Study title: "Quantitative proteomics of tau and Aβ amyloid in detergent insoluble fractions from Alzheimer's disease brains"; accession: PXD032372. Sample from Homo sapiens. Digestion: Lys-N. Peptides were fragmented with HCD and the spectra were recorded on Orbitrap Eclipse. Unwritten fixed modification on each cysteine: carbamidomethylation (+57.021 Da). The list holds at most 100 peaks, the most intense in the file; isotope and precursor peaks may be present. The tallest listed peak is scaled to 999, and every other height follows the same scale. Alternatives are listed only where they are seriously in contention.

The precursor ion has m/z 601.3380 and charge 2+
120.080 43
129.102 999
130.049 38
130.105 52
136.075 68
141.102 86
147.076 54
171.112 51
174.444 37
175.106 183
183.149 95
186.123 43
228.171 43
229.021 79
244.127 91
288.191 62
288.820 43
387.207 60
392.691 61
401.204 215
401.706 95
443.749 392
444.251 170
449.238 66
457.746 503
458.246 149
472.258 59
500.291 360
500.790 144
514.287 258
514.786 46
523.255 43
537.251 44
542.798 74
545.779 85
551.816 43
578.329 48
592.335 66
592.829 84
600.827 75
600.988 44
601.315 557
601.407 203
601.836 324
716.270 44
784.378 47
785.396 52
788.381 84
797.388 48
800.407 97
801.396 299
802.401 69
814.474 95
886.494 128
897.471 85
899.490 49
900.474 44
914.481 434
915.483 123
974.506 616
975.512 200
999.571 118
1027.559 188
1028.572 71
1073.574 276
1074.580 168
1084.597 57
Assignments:
- 175.106: y2+ +GV
- 288.191: y3+ +I
- 814.474: y8+
- 974.506: y9+ +C
- 1073.574: y10+ +V
- 228.171: b2+ +KV
- 801.396: b7+
- 401.204: b7++
- 914.481: b8+ +I
- 457.746: b8++
- 1027.559: b9+ +I
- 514.287: b9++
- 1084.597: b10+ +G
- 542.798: b10++
- 784.378: b7-NH3+
- 392.691: b7-NH3++
- 449.238: b8-NH3++
- 886.494: a8+
- 999.571: a9+
- 592.335: p-H2O++
- 592.829: p-NH3++
- 171.112: internal IG
- 401.706: b7++ M+1
- 458.246: b8++ M+1
- 514.786: b9++ M+1
- 802.401: b7+ M+1
- 915.483: b8+ M+1
- 975.512: y9+ M+1
- 1028.572: b9+ M+1
- 1074.580: y10+ M+1
Ranked matches:
- KVCARGEIIGV - very high, 99%
Mods: only the fixed ones | Elemental formula: C51H92N16O15S | Monoisotopic mass: 1200.6649 Da | Backbone bonds with an ion: 7 of 10 | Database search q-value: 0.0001 | Protein: Inorganic pyrophosphatase (PPA1, Q15181) | Observed mass: 1200.661 Da